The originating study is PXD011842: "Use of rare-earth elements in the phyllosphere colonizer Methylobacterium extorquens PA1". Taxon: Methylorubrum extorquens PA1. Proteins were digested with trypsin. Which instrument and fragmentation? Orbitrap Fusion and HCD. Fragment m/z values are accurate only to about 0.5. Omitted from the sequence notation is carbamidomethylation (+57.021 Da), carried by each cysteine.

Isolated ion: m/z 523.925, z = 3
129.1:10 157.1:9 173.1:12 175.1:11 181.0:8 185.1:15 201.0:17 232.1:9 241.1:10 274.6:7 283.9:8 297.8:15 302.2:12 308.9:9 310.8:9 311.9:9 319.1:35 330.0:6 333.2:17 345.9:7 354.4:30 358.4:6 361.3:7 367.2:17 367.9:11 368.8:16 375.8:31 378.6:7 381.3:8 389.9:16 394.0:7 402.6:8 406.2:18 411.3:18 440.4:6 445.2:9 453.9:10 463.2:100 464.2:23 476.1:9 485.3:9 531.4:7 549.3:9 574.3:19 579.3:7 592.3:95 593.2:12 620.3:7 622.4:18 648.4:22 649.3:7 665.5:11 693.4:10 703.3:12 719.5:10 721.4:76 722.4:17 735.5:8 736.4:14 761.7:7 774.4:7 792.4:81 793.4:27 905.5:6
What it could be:
1. [Carbamyl]-HKAGEVIAEEGSSGR [0.75]
2. HK[Carbamyl]AGEVIAEEGSSGR [0.05]
Same sequence; the site is what is uncertain.
Peak identities (top candidate): y_5 (463.2) | y_6 (592.3) | y_8 (792.4) | y_7 (721.4) | y_3 (319.1) | y_8+i (793.4) | y_5+i (464.2) | y_13-H2O²⁺ (622.4) | y_4 (406.2) | b_6²⁺ (333.2) | y_7+i (722.4) | b_7²⁺ (389.9) | y_3-NH3 (302.2) | y_6+i (593.2) | y_7-H2O (703.3) | y_1 (175.1) | b_6 (665.5) | y_2 (232.1) | y_5-H2O (445.2) | b_5-NH3 (549.3) | y_1-H2O (157.1) | b_1 (181.0) | y_8-H2O (774.4) | y_7²⁺ (361.3) | y_9 (905.5)